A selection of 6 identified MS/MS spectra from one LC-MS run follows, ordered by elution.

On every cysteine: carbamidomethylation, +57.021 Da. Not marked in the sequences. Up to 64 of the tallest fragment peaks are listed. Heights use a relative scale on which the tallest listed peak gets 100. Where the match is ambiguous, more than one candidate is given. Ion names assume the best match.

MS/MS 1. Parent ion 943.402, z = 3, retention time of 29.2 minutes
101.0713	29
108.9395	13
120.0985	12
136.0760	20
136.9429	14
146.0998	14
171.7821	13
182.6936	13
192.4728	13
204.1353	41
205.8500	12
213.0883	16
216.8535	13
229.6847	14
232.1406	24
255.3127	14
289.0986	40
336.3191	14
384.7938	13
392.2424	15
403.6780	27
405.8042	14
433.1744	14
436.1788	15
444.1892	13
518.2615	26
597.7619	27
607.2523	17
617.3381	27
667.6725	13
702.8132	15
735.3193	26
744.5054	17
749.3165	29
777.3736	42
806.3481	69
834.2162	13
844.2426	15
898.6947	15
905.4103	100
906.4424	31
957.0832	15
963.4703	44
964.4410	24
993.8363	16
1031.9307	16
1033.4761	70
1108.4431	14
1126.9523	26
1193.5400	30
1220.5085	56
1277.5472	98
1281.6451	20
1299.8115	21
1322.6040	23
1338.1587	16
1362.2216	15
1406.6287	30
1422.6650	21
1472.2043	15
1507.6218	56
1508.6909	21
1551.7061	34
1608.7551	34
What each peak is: imm(Q) at 101.07; imm(Y) at 136.08; y2 at 204.14; b7^2+ at 403.68; b4 at 444.19; y5 at 518.26; b5 at 607.25; y6 at 617.34; b12-H2O^2+ at 702.81; b6 at 735.32; y7 at 777.37; b7 at 806.35; b8 at 905.41; b9 at 1033.48; y10 at 1220.51; y11 at 1277.55; y13 at 1507.62
Interpretation: RN[+0.9840]GDYQAVQCQTEGPCWCVDAQGK [90%]
Mods: deamidation on N2 | Molecular formula: C115H174N36O42S3 | Taxon: Homo sapiens | Order taken from the database: R1-D4, C10-Q11, T12-E13, P15-W17, D20-Q22, G23-K24

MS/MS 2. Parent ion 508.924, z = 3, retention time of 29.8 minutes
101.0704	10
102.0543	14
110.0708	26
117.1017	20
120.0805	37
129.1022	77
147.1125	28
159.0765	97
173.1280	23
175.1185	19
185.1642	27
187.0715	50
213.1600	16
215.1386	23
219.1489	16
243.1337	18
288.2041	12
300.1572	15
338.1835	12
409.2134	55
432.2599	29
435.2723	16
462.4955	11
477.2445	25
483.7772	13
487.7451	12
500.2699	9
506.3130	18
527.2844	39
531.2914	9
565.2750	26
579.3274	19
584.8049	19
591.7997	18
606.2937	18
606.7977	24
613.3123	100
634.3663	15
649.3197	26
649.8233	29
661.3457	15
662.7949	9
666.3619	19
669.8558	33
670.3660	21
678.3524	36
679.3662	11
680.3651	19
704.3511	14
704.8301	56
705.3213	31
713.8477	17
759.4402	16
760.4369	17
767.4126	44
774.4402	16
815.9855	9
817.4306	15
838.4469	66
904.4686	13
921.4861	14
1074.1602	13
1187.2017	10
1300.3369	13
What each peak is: imm(F) at 120.08; a2 at 159.08; y1 at 175.12; b2 at 187.07; y2 at 288.20; b3 at 300.16; y12^3+ at 409.21; y4 at 432.26; y9^2+ at 483.78; y10^2+ at 527.28; y5 at 579.33; y11^2+ at 584.80; y12^2+ at 613.31; y13-NH3^2+ at 661.35; y6 at 666.36; y13^2+ at 669.86; y7 at 767.41; y8 at 838.45
Interpretation: DALGN[+0.9840]SKATSFGSLR [99%]
Mods: deamidation on N5 | Molecular formula: C64H105N19O24 | Taxon: Homo sapiens | Order taken from the database: D1-A2, G12-S13

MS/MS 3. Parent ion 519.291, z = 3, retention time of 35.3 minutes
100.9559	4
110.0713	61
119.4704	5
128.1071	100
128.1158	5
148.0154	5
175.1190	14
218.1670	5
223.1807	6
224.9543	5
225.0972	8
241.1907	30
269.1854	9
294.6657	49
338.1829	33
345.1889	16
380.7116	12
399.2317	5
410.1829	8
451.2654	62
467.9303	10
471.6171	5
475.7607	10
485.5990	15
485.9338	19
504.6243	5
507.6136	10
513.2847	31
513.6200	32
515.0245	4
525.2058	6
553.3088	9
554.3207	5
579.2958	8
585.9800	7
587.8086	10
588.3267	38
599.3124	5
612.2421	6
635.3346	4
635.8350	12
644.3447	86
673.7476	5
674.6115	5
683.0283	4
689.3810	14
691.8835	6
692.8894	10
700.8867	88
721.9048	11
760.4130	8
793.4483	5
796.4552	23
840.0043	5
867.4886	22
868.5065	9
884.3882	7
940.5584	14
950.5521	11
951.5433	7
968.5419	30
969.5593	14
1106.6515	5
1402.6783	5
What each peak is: imm(H) at 110.07; a1 at 128.11; y1 at 175.12; a2 at 241.19; b2 at 269.19; y4^2+ at 294.67; y2 at 338.18; y5^2+ at 345.19; y6^2+ at 380.71; y3 at 451.27; b8-H2O^2+ at 475.76; precursor-H2O^3+ at 513.28; precursor-NH3^3+ at 513.62; b9^2+ at 553.31; y9-NH3^2+ at 579.30; y9^2+ at 587.81; y4 at 588.33; y10-H2O^2+ at 635.33; y10-NH3^2+ at 635.84; y10^2+ at 644.34; y5 at 689.38; y11-H2O^2+ at 691.88; y11^2+ at 700.89; y6 at 760.41; b6 at 796.46; b7 at 867.49; b8 at 968.54
Interpretation: [+42.0106]-LLLREEATHIYR [99%]
Mods: acetylation on the N-terminus | Molecular formula: C70H114N20O20 | Taxon: Homo sapiens | Order taken from the database: R4-E6

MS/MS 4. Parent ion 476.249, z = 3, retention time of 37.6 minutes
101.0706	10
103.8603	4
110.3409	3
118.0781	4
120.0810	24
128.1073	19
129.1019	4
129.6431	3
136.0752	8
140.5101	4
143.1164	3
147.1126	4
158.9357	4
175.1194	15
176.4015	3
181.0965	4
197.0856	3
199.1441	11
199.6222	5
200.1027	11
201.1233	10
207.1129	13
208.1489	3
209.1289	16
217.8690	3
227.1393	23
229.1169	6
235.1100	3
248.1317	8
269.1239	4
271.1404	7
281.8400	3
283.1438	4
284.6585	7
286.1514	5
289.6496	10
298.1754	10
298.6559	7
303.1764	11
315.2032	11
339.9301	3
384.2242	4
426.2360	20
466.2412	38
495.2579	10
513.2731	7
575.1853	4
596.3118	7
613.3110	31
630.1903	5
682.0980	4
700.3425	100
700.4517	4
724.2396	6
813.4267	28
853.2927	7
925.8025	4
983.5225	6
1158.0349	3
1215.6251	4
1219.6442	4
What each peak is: imm(Q) at 101.07; imm(F) at 120.08; a1 at 128.11; imm(Y) at 136.08; y1 at 175.12; a2 at 199.14; int. AQ at 200.10; int. LS at 201.12; int. SF-CO at 207.11; b2-H2O at 209.13; b2 at 227.14; int. SF at 235.11; int. AAQ at 271.14; y2-NH3 at 286.15; b3 at 298.18; y2 at 303.18; b4 at 426.24; y3 at 466.24; b5-H2O at 495.26; b5 at 513.27; y4 at 613.31; y5 at 700.34; y6 at 813.43
Interpretation: [+42.0106]-LAAQSTLSFYQR [99%]
Mods: acetylation on the N-terminus | Molecular formula: C64H99N17O20 | Taxon: Homo sapiens | Order taken from the database: L1-A2

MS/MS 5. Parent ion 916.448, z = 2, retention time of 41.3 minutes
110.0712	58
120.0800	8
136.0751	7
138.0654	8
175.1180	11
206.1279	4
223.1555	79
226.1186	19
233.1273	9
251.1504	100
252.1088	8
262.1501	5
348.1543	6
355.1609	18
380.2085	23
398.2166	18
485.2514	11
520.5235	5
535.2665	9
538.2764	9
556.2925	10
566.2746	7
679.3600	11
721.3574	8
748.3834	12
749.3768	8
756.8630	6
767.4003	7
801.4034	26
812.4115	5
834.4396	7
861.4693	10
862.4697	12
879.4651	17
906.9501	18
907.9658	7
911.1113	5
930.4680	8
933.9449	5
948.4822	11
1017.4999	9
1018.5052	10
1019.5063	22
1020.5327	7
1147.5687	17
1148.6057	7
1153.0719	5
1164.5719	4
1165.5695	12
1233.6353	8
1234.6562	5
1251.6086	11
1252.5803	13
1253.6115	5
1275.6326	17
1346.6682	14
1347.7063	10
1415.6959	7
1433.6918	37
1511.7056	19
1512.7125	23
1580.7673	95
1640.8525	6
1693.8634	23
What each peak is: imm(H) at 110.07; imm(F) at 120.08; y1 at 175.12; a2 at 223.16; b2 at 251.15; y2 at 262.15; b3-H2O at 380.21; b3 at 398.22; b4 at 485.25; y4 at 535.27; b5-H2O at 538.28; b5 at 556.29; y5 at 721.36; b7 at 812.41; y6 at 834.44; precursor-H2O^2+ at 906.95; y7-H2O at 930.47; y7 at 948.48; y8 at 1019.51; y9 at 1147.57; y10 at 1275.63; y11 at 1346.67; y12-H2O at 1415.70; y12 at 1433.69; y13 at 1580.77; y14 at 1693.86
Interpretation: HLFSAQQANLWCLSR as its M+1 isotope [90%]
Mods: only the fixed ones | Molecular formula: C81H123N25O22S | Taxon: Homo sapiens | Order taken from the database: C12-L13

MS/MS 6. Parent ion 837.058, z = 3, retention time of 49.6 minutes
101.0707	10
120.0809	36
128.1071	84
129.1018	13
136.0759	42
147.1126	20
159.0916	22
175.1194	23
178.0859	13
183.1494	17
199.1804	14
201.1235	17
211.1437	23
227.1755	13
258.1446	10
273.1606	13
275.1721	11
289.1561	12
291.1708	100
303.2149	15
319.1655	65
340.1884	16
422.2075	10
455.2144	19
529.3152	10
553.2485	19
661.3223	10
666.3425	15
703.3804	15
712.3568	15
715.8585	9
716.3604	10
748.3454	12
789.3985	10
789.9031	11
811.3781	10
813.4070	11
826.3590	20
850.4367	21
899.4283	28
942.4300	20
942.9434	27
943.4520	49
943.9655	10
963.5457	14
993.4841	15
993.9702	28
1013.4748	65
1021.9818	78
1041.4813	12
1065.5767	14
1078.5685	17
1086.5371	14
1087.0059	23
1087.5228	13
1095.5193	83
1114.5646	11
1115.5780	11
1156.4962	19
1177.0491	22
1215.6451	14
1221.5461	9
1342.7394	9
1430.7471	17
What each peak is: imm(Q) at 101.07; imm(F) at 120.08; a1 at 129.10; imm(Y) at 136.08; y1 at 175.12; y2 at 303.21; y4 at 529.32; y6 at 703.38; y12^2+ at 715.86; y12^2+ isotope at 716.36; y13^2+ at 789.40; y13^2+ isotope at 789.90; y7 at 850.44; y15^2+ at 899.43; y16^2+ at 942.94; y16^2+ isotope at 943.45; y17^2+ at 993.48; y18-NH3^2+ at 1013.47; y18^2+ at 1021.98; y9 at 1078.57; y19-NH3^2+ at 1087.01; y19^2+ at 1095.52; y20^2+ at 1177.05
Interpretation: [+43.0058]-LYFGTSGYFSQHDLFSSPEKR [90%]
Mods: carbamylation on the N-terminus | Molecular formula: C115H161N29O35 | Taxon: Homo sapiens | Order taken from the database: G7-Y8, S10-H12, D13-L14, P18-E19

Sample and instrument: Origin (species): Homo sapiens. The proteins were cleaved with trypsin. How were the ions fragmented? By HCD.